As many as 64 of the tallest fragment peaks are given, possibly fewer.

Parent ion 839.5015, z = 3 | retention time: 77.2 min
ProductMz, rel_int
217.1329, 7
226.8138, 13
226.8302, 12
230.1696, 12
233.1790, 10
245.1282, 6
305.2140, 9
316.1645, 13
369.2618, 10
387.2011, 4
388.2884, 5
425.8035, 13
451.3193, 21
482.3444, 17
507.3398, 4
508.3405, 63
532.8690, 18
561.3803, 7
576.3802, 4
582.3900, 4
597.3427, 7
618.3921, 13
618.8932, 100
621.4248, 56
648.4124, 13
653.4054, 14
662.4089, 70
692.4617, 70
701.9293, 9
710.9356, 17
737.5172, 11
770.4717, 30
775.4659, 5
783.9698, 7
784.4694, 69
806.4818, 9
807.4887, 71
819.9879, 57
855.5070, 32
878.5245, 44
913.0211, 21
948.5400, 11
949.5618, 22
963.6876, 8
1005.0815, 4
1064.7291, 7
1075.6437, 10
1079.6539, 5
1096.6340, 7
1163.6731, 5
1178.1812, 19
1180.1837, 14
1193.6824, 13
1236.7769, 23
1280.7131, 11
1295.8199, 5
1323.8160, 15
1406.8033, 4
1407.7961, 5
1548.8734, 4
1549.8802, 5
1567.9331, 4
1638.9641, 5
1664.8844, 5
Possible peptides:
* (tmtpro)-K(tmtpro)LLTGDSPFAAN(deam)ALGK(tmtpro) | 99%
Matched intensity: 82%
Backbone bonds with an ion: 15 of 15
Stretches of unproven order: none
Marked peaks: PF-CO internal 217.13, PF internal 245.13, intact tag 305.21, PFA internal 316.16, b1^2+ 369.26, PFAA internal 387.20, b2^2+ 425.80, y1 451.32, b3^2+ 482.34, y2 508.34, b4^2+ 532.87, b5^2+ 561.38, y9^2+ 597.34, b6^2+ 618.89, y3 621.42, b7-H2O^2+ 653.41, b7^2+ 662.41, y4 692.46, b8-H2O^2+ 701.93, b8^2+ 710.94, b1 737.52, b9-H2O^2+ 775.47, b9^2+ 784.47, y5 807.49, b10^2+ 819.99, b11^2+ 855.51, y6 878.52, b12^2+ 913.02, b13^2+ 948.54, y7 949.56, b3 963.69, b14^2+ 1005.08, b4 1064.73, y8 1096.63, y9 1193.68, b6 1236.78, y10 1280.71, a7 1295.82, b7 1323.82, b9 1567.93, b10 1638.96

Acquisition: Enzyme used for proteolysis: trypsin. Recorded on Orbitrap Fusion Lumos.